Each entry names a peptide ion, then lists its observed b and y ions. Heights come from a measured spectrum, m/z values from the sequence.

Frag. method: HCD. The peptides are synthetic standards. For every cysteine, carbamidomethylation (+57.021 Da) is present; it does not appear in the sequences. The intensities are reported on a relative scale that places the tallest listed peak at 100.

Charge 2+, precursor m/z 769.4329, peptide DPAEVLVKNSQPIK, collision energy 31
147.113 27 y1+
213.087 27 b2+
260.197 5 y2+
284.124 46 b3+
357.250 65 y3+
413.167 97 b4+
512.235 62 b5+
563.353 14 y10++
572.340 11 y5+
625.319 49 b6+
627.874 14 y11++
639.838 5 b12++
663.393 16 y12++
686.383 30 y6+
711.919 100 y13++
724.388 19 b7+
814.478 62 y7+
913.547 51 y8+
966.525 5 b9+
1026.631 73 y9+
1125.699 49 y10+
1181.616 14 b11+
1254.742 16 y11+
1325.779 11 y12+

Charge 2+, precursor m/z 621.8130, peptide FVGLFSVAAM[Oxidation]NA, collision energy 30
204.098 72 y2+
247.144 84 b2+
304.166 100 b3+
351.133 59 y3+
417.250 27 b4+
422.170 35 y4+
493.208 29 y5+
564.318 14 b5+
592.276 13 y6+
651.350 13 b6+
679.308 13 y7+
750.419 12 b7+
821.456 13 b8+
826.376 10 y8+
892.493 21 b9+

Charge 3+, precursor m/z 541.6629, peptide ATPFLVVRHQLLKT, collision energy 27
120.066 4 y1+
173.092 24 b2+
248.160 6 y2+
497.811 6 y8++
547.346 10 y9++
603.888 27 y10++
677.422 20 y11++
725.948 100 y12++